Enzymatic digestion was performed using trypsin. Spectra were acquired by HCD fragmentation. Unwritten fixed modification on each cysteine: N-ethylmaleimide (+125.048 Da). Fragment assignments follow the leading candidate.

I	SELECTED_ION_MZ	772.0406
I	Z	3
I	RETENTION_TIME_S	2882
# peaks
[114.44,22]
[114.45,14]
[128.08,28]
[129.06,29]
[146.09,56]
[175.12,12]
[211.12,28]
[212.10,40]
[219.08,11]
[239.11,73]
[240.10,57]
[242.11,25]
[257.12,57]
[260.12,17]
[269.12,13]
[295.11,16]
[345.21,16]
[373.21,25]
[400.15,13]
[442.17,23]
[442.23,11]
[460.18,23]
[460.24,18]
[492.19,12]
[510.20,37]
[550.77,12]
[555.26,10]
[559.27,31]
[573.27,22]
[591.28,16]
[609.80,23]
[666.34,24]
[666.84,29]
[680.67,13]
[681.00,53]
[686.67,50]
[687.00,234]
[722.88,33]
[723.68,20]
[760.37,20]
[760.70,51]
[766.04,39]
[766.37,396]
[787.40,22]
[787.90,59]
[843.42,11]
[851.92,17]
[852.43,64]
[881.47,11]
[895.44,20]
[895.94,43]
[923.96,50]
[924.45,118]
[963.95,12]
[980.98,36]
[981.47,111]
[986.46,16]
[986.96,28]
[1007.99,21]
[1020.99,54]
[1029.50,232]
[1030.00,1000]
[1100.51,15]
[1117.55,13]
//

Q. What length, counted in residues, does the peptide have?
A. A total of 21 residues.

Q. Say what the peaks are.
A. 175.12 -> y1; 1117.55 -> y10; 559.27 -> y10++; 609.80 -> y11++; 666.34 -> y12++; 722.88 -> y13++; 787.40 -> y14++; 851.92 -> y15++; 895.44 -> y16++; 923.96 -> y17++; 980.98 -> y18++; 1029.50 -> y19++; 686.67 -> y19+++; 257.12 -> b2; 1100.51 -> y10-NH3; 550.77 -> y10-NH3++; 843.42 -> y15-NH3++; 1020.99 -> y19-NH3++; 239.11 -> b2-H2O; 240.10 -> b2-NH3; 766.04 -> prec-H2O+++; 766.37 -> prec-NH3+++; 242.11 -> int GPS; 269.12 -> int PNG; 666.84 -> y12++ M+1

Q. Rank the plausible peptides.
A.
#1 QQPNGSEELLTPMSETGPSRR 99%